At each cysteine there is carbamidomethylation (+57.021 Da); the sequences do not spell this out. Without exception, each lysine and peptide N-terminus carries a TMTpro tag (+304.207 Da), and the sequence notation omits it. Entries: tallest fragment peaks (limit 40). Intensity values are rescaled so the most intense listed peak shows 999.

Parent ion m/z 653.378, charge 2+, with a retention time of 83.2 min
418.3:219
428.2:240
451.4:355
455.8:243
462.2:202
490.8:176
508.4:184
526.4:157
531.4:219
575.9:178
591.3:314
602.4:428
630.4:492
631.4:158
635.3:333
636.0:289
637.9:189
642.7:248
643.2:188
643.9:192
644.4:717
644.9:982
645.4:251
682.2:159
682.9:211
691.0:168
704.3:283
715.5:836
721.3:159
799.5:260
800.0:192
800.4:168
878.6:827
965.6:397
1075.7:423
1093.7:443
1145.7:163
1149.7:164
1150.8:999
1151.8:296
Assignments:
m/z 428.2: y4
m/z 591.3: y5
m/z 704.3: y6
m/z 418.3: b1
m/z 531.4: b2
m/z 602.4: b3
m/z 715.5: b4
m/z 878.6: b5
m/z 965.6: b6
m/z 1093.7: b7
m/z 1150.8: b8
m/z 1075.7: b7-H2O
m/z 644.4: prec-H2O^2
m/z 1151.8: b8 iso1
Putative IDs:
1. LLALYSQGH | almost certain, 99%
Share of listed intensity explained: 51%
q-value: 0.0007
Observed mass: 1304.741 Da
Termini: one end was not made by the enzyme

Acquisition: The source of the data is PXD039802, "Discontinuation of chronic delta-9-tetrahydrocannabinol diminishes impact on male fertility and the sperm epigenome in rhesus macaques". The sample analysed here came from Macaca mulatta. Conditions of this sample: run type: fraction series; material: seminal fluid; mixed conditions: pre-THC, moderate THC, heavy THC and post-discontinuation samples plus pooled reference. Digestion: trypsin. Instrument = Orbitrap Fusion. Low-resolution MS/MS; allow 0.5 m/z on fragment masses.